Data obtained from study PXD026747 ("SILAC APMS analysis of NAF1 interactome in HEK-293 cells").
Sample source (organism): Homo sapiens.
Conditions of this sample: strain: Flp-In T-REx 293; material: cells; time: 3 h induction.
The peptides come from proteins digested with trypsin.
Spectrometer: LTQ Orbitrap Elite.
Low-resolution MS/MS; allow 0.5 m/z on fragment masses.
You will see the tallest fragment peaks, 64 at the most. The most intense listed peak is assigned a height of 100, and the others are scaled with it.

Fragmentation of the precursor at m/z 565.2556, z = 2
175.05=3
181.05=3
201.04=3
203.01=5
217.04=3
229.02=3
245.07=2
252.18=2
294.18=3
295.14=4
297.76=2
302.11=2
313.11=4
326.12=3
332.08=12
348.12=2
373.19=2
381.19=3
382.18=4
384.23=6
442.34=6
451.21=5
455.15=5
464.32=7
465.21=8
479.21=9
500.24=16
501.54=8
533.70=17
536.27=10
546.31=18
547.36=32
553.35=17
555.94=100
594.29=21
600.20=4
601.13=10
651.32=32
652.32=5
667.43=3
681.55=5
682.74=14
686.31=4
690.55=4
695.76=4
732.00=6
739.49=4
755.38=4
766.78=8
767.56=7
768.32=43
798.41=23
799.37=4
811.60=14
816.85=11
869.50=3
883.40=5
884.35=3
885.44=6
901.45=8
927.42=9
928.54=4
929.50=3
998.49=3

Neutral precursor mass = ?
1128.497 Da, i.e. (m/z − 1.00728) × 2.

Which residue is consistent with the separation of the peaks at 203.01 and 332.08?
A difference of 129.07 is observed; it matches glutamate (E), residue mass 129.04.

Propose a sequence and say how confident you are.
1. MAEFGPDSGGR(+6), 0.99

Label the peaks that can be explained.
175.05 a(2) | 181.05 y(1) | 203.01 b(2) | 295.14 y(3) | 326.12 y(7)++ | 332.08 b(3) | 382.18 y(4) | 451.21 a(4) | 479.21 b(4) | 536.27 b(5) | 555.94 prec-H2O++ | 594.29 y(6) | 651.32 y(7) | 652.32 y(7) iso1 | 798.41 y(8) | 799.37 y(8) iso1 | 927.42 y(9) | 928.54 y(9) iso1 | 998.49 y(10)

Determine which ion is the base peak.
The peak at m/z 555.94 belongs to prec-H2O++, i.e. the whole peptide after loss of water.

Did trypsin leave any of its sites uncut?
Zero missed sites.